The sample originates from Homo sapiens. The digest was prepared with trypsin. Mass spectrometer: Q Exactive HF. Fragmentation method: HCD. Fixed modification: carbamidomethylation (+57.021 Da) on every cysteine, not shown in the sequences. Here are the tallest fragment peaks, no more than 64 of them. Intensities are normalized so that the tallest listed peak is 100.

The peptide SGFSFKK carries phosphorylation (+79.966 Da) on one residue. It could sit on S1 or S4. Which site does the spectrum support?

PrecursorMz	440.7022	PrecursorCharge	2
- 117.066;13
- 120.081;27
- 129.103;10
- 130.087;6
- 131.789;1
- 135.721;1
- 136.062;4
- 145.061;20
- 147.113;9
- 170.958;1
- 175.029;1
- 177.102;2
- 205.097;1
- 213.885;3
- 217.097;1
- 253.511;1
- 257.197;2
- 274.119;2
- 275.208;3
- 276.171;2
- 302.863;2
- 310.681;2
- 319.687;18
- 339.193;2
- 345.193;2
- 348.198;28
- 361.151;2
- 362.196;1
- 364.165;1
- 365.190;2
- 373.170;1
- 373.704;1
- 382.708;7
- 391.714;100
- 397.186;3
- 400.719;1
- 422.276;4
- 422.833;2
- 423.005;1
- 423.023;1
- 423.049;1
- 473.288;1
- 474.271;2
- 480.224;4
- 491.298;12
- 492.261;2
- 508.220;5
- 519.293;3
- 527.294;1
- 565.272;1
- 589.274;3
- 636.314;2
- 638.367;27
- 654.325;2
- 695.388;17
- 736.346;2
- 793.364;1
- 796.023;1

The ion evidence from b2 at 145.061, y6^2+ at 397.186 and y4 at 589.274 matches a modified S4 and not a modification on S1. S4 is the site: SGFS[+79.9663]FKK.

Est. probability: 99%
Fragment assignments:
  117.07 a2
  120.08 immonium F
  129.10 y1-H2O
  130.09 y1-NH3
  145.06 b2
  147.11 y1
  177.10 internal GF-CO
  205.10 internal GF
  257.20 y2-H2O
  274.12 b3-H2O
  275.21 y2
  276.17 internal FK
  319.69 y5-H3PO4^2+
  348.20 y6-H3PO4^2+
  361.15 b4-H3PO4
  391.71 parent-H3PO4^2+
  397.19 y6^2+
  422.28 y3
  491.30 y4-H3PO4
  508.22 b5-H3PO4
  589.27 y4
  636.31 b6-H3PO4
  638.37 y5-H3PO4
  695.39 y6-H3PO4
  736.35 y5
  793.36 y6